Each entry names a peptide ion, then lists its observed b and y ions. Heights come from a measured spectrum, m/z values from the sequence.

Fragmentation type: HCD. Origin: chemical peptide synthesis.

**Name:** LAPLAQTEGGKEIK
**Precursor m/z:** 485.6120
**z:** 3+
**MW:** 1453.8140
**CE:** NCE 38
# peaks
(147.1128, 567) y1; (185.1284, 604) b2
(259.1708, 13) y4++; (260.1969, 556) y2
(282.1812, 641) b3; (287.6816, 22) y5++
(316.1923, 160) y6++; (380.7136, 19) y7++
(389.2395, 135) y3; (431.2375, 92) y8++
(495.2667, 87) y9++; (517.3344, 114) y4
(530.7853, 285) y10++; (574.3559, 162) y5
(587.3273, 145) y11++; (631.3774, 1000) y6
(635.8537, 89) y12++; (760.4199, 462) y7
(861.4677, 970) y8; (989.5262, 139) y9
(1060.5634, 455) y10; (1173.6473, 110) y11

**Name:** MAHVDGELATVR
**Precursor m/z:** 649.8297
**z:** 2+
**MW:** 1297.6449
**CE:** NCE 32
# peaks
(175.1190, 122) y1; (203.0849, 17) b2
(274.1874, 28) y2; (340.1438, 787) b3
(375.2350, 29) y3; (439.2122, 133) b4
(446.2722, 38) y4; (548.7909, 960) y10++
(554.2391, 62) b5; (559.3562, 95) y5
(584.3094, 134) y11++; (611.2606, 33) b6
(688.3988, 25) y6; (740.3032, 41) b7
(745.4203, 382) y7; (853.3873, 12) b8
(860.4472, 1000) y8; (959.5156, 643) y9
(1096.5746, 68) y10; (1167.6117, 15) y11

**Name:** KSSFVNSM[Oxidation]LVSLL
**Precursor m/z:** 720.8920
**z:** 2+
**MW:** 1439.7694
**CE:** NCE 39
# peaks
(132.1019, 276) y1; (216.1343, 114) b2
(245.1860, 691) y2; (303.1663, 87) b3
(332.1767, 63) b6++; (332.2180, 61) y3
(375.6927, 295) b7++; (449.2104, 171) b8++
(450.2347, 229) b4; (505.7524, 48) b9++
(549.3031, 595) b5; (598.8026, 28) b11++
(663.3461, 405) b6; (750.3781, 511) b7
(897.4135, 1000) b8; (1010.4976, 541) b9
(1109.5659, 53) b10; (1196.5980, 50) b11